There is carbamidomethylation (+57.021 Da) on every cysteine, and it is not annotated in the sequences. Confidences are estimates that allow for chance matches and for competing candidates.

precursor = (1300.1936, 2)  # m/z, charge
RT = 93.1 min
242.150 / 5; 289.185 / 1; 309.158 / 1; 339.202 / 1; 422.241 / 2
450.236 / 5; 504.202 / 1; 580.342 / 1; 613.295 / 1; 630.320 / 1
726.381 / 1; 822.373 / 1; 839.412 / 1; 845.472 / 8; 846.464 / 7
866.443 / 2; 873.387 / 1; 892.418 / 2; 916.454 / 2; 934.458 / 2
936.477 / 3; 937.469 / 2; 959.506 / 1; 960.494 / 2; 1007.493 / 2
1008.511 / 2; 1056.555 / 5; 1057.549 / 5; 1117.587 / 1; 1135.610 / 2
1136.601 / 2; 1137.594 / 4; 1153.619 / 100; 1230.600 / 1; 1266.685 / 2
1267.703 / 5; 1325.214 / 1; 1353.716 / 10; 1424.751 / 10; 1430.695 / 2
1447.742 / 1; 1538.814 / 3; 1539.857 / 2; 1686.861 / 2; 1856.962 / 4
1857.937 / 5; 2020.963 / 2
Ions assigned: 289.185 y3 | 845.472 y9 | 959.506 y10 | 1056.555 y11 | 1153.619 y12 | 1266.685 y13 | 1353.716 y14 | 1424.751 y15 | 1856.962 y19 | 242.150 b2 | 580.342 b6 | 1135.610 y12-H2O | 1136.601 y12-NH3 | 726.381 b7-NH3 | 339.202 internal LGPA | 504.202 internal PAYGD
Sequence: LQLGPAYGDFLASLPPNPSTSALAAK
Confidence: 90%
Modifications: none | Formula: C119H187N29O36 | Theoretical neutral mass: 2598.3694 Da | Matched intensity: 67% | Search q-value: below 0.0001 | Order not fixed by the main ion series: L1-Q2, L3-A6, G8-L11, P18-L23, A24-K26

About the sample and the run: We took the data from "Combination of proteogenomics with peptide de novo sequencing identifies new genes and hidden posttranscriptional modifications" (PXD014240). Source organism: Sordaria macrospora. Sample details: strain: R19027 (wild type); genotype: wild type; genome: PRJNA391581; material: mycelium; time: 7 days; medium: BMM liquid medium; method: trypsin digestion, pH 8. Proteins were cut into peptides with trypsin.